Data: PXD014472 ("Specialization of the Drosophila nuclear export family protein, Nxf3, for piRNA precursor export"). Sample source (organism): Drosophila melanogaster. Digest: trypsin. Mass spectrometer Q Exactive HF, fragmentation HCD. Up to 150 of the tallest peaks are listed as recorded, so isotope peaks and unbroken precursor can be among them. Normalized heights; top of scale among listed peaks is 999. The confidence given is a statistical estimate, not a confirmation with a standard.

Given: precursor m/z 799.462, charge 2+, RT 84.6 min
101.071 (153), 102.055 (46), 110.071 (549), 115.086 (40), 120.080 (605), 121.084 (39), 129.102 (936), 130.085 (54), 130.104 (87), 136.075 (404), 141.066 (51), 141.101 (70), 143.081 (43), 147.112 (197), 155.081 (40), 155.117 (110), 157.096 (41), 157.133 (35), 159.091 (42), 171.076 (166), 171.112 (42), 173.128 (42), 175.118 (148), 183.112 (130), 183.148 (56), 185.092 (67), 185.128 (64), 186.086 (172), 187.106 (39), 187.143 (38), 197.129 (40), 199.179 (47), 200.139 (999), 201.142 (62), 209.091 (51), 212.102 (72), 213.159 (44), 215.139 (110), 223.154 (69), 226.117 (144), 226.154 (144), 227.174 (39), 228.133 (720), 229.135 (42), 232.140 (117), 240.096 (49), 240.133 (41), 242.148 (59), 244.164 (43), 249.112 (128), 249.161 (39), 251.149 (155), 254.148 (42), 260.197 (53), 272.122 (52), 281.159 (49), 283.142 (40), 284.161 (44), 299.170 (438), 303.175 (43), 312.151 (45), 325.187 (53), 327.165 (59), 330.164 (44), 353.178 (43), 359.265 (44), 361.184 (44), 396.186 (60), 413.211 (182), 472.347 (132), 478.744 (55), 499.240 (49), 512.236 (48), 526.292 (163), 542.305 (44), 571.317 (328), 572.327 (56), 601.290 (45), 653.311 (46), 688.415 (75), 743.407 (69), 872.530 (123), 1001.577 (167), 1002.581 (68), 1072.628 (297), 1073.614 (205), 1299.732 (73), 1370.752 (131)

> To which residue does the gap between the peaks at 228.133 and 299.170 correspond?
Observed difference: 71.037. Matching residue: alanine (A). Residue mass: 71.037.

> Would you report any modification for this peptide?
The answer is no.

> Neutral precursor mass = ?
By the relation M = (m/z − 1.00728) × 2, M is 1596.909 Da.

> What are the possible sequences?
NIANLAEALTDIVIK
Reliability: almost certain

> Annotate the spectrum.
147.112 [y1] | 260.197 [y2] | 359.265 [y3] | 472.347 [y4] | 688.415 [y6] | 872.530 [y8] | 1001.577 [y9] | 1072.628 [y10] | 1299.732 [y12] | 228.133 [b2] | 299.170 [b3] | 413.211 [b4] | 526.292 [b5] | 129.102 [y1-H2O] | 130.085 [y1-NH3] | 281.159 [b3-H2O] | 396.186 [b4-NH3] | 200.139 [a2] | 272.122 [internal AEA] | 312.151 [internal LTD-H2O] | 330.164 [internal LTD] | 102.055 [imm(E)] | 130.104 [y1-H2O isotope] | 201.142 [a2 isotope] | 229.135 [b2 isotope] | 1002.581 [y9 isotope]